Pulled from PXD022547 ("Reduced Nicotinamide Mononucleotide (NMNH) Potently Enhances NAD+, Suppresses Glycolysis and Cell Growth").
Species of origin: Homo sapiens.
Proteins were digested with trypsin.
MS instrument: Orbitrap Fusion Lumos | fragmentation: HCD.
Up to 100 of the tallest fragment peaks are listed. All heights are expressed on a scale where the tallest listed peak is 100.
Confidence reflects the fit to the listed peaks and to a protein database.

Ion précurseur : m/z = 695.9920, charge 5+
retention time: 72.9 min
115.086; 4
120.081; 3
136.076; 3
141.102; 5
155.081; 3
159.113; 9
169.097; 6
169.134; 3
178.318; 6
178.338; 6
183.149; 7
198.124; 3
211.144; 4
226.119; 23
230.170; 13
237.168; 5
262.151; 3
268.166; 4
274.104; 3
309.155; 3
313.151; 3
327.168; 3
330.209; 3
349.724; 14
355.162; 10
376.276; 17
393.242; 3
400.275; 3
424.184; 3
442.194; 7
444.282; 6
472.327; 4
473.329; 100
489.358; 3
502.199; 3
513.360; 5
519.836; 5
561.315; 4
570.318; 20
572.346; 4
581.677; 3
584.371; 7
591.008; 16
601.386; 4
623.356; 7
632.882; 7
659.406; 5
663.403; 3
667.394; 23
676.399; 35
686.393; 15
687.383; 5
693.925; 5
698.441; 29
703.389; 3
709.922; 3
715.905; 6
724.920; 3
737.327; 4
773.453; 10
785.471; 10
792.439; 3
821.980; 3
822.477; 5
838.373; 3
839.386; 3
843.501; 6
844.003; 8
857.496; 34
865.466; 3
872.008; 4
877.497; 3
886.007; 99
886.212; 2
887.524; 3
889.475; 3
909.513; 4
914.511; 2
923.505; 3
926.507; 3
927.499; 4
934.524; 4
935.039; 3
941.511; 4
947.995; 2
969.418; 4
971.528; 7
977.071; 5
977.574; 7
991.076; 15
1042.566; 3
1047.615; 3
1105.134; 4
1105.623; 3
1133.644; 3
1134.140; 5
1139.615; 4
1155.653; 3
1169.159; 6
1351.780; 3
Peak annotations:
141.102	PA-CO internal
155.081	GP internal
169.097	PA internal
183.149	PL-CO internal
198.124	PQ-CO internal
211.144	PL internal
226.119	PQ internal
230.170	whole tag
237.168	y2 2+
268.166	GPL internal
274.104	GES internal
313.151	SPQ internal
349.724	y4 2+
355.162	PAGE internal
376.276	y1
393.242	y5 2+
400.275	b2
442.194	ESPQ internal
473.329	y2
513.360	b3
519.836	b8 2+
561.315	y9-H2O 2+
570.318	y9 2+
601.386	y3
632.882	b10 2+
667.394	b11-H2O 2+
676.399	b11 2+
698.441	y4
724.920	b12 2+
773.453	b13 2+
785.471	y5
821.980	b14 2+
822.477	b14 2+ 13C
857.496	b15 2+
865.466	y24 3+
877.497	b16-NH3 2+
886.007	b16 2+
914.511	y6
934.524	b17 2+
971.528	y7
991.076	b18 2+
1042.566	y8
1047.615	b19 2+
1105.134	b20 2+
1133.644	b21 2+
1134.140	b21 2+ 13C
1139.615	y9
1169.159	b22 2+
1351.780	b11
ID: (tmt)-GLLAQGLRPESPPPAGPLLN(deam)GAPAGESPQPK(tmt) 0.98
Modifications: a TMT 6/10/11-plex tag on the N-terminus, deamidation on N20 and a TMT 6/10/11-plex tag on K31 | Calculated monoisotopic mass: 3474.9240 Da | Error: -0.1 ppm | Explained intensity: 72% | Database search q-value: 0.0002 | Source protein: Protein Niban 2 (NIBAN2, Q96TA1) | Organism: Homo sapiens | Measured neutral mass: 3474.924 Da | Residues the ladder does not order: G1-L2, A4-L7, P9-E10